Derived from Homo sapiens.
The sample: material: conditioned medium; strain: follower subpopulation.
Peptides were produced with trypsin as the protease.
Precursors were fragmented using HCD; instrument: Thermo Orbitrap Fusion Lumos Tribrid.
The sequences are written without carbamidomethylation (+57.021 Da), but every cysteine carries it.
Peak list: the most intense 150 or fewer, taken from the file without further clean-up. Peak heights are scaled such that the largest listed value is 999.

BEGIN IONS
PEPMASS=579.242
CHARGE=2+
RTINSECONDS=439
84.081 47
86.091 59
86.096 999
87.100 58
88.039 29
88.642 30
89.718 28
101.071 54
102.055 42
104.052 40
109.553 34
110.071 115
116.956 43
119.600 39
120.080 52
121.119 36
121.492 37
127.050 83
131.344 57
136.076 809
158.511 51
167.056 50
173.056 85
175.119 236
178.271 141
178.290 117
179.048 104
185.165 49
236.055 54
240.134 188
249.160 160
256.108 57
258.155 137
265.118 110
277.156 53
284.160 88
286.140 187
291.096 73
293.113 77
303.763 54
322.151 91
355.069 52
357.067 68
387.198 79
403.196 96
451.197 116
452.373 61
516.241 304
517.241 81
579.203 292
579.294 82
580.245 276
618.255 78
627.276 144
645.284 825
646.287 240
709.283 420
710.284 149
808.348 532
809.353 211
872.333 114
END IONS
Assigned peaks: 175.119 -> y1, 322.151 -> y2, 451.197 -> y3, 709.283 -> y5, 872.333 -> y6, 173.056 -> b2, 286.140 -> b3, 258.155 -> y2-CH4SO, 387.198 -> y3-CH4SO, 516.241 -> y4-CH4SO, 645.284 -> y5-CH4SO, 808.348 -> y6-CH4SO, 249.160 -> internal-LY-CO, 265.118 -> internal-YE-CO, 277.156 -> internal-LY, 293.113 -> internal-YE, 86.096 -> imm. L/I, 88.039 -> imm. D, 102.055 -> imm. E, 104.052 -> imm. M, 136.076 -> imm. Y, 87.100 -> imm. L/I iso1, 517.241 -> y4-CH4SO iso1, 646.287 -> y5-CH4SO iso1, 710.284 -> y5 iso1, 809.353 -> y6-CH4SO iso1
Interpretation: GDLYEEEM(+15.99)R (prob. 0.99)
PTMs: oxidation on M8 | Formula: C47H72N12O20S | Explained intensity: 68% | Bonds covered: 6 of 8 | Species: Homo sapiens | Observed mass: 1156.469 Da | Specificity: one end was not made by the enzyme | Residues whose order the peaks leave open: G1-D2